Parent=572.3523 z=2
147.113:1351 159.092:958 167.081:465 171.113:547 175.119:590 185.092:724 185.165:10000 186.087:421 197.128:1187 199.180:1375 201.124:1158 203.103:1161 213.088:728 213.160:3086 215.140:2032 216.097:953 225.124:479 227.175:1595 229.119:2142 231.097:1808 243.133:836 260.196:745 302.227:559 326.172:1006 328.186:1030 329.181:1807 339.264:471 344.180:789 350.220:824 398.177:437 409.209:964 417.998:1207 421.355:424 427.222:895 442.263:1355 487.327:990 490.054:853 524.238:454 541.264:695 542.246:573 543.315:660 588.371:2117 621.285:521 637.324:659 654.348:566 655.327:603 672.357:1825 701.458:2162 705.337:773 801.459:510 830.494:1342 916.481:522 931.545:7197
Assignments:
147.11,y1
185.17,a2
197.13,internal-LT-H2O
199.18,internal-LI-CO
201.12,internal-VT
203.10,internal-TE-CO
213.09,internal-TE-H2O
213.16,b2
215.14,internal-LT
216.10,internal-TN
225.12,internal-EL-H2O
227.18,internal-LI
231.10,internal-TE
243.13,internal-EL
260.20,y2
326.17,internal-TEL-H2O
329.18,internal-LTN
344.18,internal-TEL
442.26,internal-LTNL
487.33,y4
588.37,y5
701.46,y6
830.49,y7
931.55,y8
Possible sequences:
1. LVTELTNLIK (99%)
Mods: none
Molecular formula: C52H94N12O16
Bonds covered: 7 of 9
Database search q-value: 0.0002
Organism: Homo sapiens
Neutral mass: 1142.690 Da

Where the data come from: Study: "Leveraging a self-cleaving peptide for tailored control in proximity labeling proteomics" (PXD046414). In terms of species, the sample is from Homo sapiens. Protease used: trypsin. Acquisition instrument: Q Exactive HF. Fragment peaks have been charge-reduced to 1+ wherever their charge could be determined.